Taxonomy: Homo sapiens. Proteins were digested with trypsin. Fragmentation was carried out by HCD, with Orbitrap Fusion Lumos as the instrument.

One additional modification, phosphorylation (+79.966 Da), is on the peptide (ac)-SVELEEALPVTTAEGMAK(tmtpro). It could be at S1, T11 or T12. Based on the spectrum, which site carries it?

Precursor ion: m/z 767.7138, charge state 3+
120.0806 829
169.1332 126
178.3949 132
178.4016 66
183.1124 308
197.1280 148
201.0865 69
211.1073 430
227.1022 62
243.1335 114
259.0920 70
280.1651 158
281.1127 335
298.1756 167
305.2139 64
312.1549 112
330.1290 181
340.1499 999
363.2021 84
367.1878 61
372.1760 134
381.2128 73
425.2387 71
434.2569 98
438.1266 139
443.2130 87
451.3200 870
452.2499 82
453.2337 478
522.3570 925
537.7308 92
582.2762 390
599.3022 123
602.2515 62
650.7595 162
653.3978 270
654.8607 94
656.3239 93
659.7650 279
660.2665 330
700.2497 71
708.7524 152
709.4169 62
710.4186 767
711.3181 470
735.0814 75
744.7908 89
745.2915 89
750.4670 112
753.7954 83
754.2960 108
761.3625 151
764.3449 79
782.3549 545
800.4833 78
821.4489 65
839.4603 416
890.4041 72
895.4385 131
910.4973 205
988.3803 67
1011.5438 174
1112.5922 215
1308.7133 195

The evidence from b3 at 438.1266, y8 at 1112.5922 and y10 at 1308.7133 fits S1 and not T11. The assignment to S1 agrees with y7 at 1011.5438, y8 at 1112.5922 and y10 at 1308.7133, while the assignment to T12 does not. The modification is located at S1, i.e. (ac)-S(ph)VELEEALPVTTAEGMAK(tmtpro).

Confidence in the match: 0.99
Peak identities: internal-PV-CO 169.1332; internal-PV 197.1280; internal-EA 201.0865; b2-H3PO4 211.1073; internal-EL 243.1335; internal-EE 259.0920; internal-PVT-H2O 280.1651; internal-PVT 298.1756; tag ion 305.2139; internal-EEA 330.1290; b3-H3PO4 340.1499; internal-ELE 372.1760; b3 438.1266; internal-LEEA 443.2130; y1 451.3200; b4-H3PO4 453.2337; y2 522.3570; b5-H3PO4 582.2762; internal-PVTTAE 599.3022; y3 653.3978; y10 2+ 654.8607; y4 710.4186; b6-H3PO4 711.3181; b7-H3PO4 782.3549; y5-H2O 821.4489; y5 839.4603; b8-H3PO4 895.4385; y6 910.4973; y7 1011.5438; y8 1112.5922; y10 1308.7133